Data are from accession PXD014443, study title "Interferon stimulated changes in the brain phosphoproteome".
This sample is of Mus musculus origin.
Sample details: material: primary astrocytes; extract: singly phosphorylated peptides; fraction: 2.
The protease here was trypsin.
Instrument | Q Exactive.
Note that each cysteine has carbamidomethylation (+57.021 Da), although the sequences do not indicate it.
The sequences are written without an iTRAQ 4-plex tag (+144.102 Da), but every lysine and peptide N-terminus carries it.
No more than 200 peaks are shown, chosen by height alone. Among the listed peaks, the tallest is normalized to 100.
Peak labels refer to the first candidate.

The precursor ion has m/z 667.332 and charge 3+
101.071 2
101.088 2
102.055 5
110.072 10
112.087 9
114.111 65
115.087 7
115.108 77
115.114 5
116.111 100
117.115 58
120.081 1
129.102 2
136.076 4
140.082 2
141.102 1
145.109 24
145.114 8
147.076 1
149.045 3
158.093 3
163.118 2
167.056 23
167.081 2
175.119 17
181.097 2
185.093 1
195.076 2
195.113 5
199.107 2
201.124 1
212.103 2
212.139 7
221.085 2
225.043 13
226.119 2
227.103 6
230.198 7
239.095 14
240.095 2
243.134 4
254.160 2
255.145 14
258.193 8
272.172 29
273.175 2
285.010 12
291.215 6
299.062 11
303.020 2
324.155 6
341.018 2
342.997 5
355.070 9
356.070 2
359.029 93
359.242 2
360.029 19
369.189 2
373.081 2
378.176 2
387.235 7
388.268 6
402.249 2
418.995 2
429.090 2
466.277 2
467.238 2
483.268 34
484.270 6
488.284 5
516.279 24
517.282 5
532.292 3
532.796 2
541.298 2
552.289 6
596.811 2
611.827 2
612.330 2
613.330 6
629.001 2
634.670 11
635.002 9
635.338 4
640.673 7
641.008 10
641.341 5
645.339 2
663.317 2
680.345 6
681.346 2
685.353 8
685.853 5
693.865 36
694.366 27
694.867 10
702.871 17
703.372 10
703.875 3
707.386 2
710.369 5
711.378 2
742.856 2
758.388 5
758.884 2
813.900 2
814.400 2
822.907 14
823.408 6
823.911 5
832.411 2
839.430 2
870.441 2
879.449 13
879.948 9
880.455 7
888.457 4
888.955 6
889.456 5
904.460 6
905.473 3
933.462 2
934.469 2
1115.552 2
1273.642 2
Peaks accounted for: 175.119: y_1; 272.172: y_2; 483.268: y_4; 742.856: y_12(2+); 258.193: b_1; 387.235: b_2; 516.279: b_3; 613.330: b_4; 839.430: b_6; 611.827: b_9(2+); 158.093: y_1-NH3; 254.160: y_2-H2O; 255.145: y_2-NH3; 369.189: y_3-NH3; 552.289: y_5-H3PO4; 680.345: y_6-H3PO4; 532.292: y_9-H3PO4(2+); 596.811: y_10-H3PO4(2+); 645.339: y_11-H3PO4(2+); 693.865: y_12-H3PO4(2+); 758.388: y_13-H3PO4(2+); 822.907: y_14-H3PO4(2+); 710.369: b_11-H3PO4(2+); 230.198: a_1; 359.242: a_2; 488.284: a_3; 634.670: precursor-H3PO4(3+); 324.155: EPP internal; 707.386: PPELNR internal; 101.071: imm Q; 102.055: imm E; 112.087: imm R-NH3; 145.109: intact tag; 114.111: reporter; 115.108: reporter; 115.114: reporter; 116.111: reporter; 117.115: reporter; 273.175: y_2 M+1; 484.270: y_4 M+1; 517.282: b_3 M+1; 532.796: y_9-H3PO4(2+) M+1; 612.330: b_9(2+) M+1; 635.002: precursor-H3PO4(3+) M+1; 635.338: precursor-H3PO4(3+) M+2; 681.346: y_6-H3PO4 M+1; 694.366: y_12-H3PO4(2+) M+1; 694.867: y_12-H3PO4(2+) M+2; 758.884: y_13-H3PO4(2+) M+1; 823.408: y_14-H3PO4(2+) M+1; 823.911: y_14-H3PO4(2+) M+2
Peptide candidates:
#1 LEEPPELNRQS[Phospho]PNPR (99%)
Calculated monoisotopic mass: 1998.9646 Da | Cleavages seen: 9 of 14